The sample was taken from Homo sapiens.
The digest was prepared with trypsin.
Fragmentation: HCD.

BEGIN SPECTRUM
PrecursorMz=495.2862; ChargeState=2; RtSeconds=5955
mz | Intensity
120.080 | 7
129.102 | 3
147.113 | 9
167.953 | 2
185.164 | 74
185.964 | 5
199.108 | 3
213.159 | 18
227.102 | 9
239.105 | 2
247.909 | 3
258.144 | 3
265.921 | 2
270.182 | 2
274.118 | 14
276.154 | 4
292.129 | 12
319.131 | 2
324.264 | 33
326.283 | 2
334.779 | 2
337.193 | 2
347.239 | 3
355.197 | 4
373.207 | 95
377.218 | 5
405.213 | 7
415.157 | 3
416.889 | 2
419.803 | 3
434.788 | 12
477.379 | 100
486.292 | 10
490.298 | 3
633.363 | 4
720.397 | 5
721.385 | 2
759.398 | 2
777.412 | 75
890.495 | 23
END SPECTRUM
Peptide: VLGSFLPEK [almost certain]
Chemical formula: C47H76N10O13
Intensity explained: 67%
Bonds covered: 8 of 8
Source protein: Microtubule-actin cross-linking factor 1, isoforms 1/2/3/4/5 (MACF1, Q9UPN3)
Species: Homo sapiens
Neutral mass: 988.558 Da
Residues whose order the peaks leave open: none
Annotated peaks:
147.113  y1
276.154  y2
373.207  y3
486.292  y4
633.363  y5
720.397  y6
777.412  y7
890.495  y8
213.159  b2
270.182  b3
129.102  y1-H2O
258.144  y2-H2O
355.197  y3-H2O
759.398  y7-H2O
185.164  a2
199.108  internal-PE-CO
227.102  internal-PE
274.118  internal-GSF-H2O
292.129  internal-GSF
405.213  internal-LGSF
120.080  imm(F)